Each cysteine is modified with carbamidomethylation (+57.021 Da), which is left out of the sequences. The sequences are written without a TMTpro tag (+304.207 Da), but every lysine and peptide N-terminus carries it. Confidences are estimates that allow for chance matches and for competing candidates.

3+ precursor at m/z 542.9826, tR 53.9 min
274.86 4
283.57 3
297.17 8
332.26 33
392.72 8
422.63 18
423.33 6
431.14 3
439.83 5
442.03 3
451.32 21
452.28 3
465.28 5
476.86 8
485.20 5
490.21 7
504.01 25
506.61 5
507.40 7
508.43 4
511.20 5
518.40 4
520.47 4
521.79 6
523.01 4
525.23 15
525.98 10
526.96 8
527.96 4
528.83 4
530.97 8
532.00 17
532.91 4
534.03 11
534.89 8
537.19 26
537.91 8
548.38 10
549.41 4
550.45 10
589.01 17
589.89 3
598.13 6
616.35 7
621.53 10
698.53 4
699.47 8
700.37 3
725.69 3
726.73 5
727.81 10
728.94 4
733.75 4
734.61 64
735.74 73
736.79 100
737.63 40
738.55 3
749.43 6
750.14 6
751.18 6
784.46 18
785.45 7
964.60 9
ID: RSDSQQAVK
Estimated confidence: 0.99
PTMs: only the fixed ones
Formula: C56[13C]14H121N17[15N]4O22
Calculated mass: 1625.9346 Da
Mass error: -5.3 ppm
Bond coverage: 6 of 8
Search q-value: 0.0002
Species: Homo sapiens
Precursor neutral mass: 1625.926 Da
Residues the ladder does not order: R1-S2, S4-Q5
Identified fragments: 332.26 (b_3++), 451.32 (y_1), 452.28 (y_1 isotope), 504.01 (b_6++), 520.47 (a_2), 537.19 (precursor-H2O+++), 548.38 (b_2), 549.41 (b_2 isotope), 550.45 (y_2), 589.01 (b_8++), 621.53 (y_3), 749.43 (y_4), 964.60 (y_6)

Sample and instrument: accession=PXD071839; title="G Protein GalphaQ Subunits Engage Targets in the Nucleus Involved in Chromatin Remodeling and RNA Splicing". Sample species: Homo sapiens. Sample details: strain: HEK293A; material: cells; extract: streptavidin pulldown of biotinylated proteins; multiplexed conditions: Galphaq(Q209L)-TurboID, Galphaq(wild type)-TurboID, TurboID-CaaX control. Digestion protease: trypsin. Precursors were fragmented using CID; instrument: Orbitrap Fusion. The fragment scans are low resolution (about ±0.5 m/z).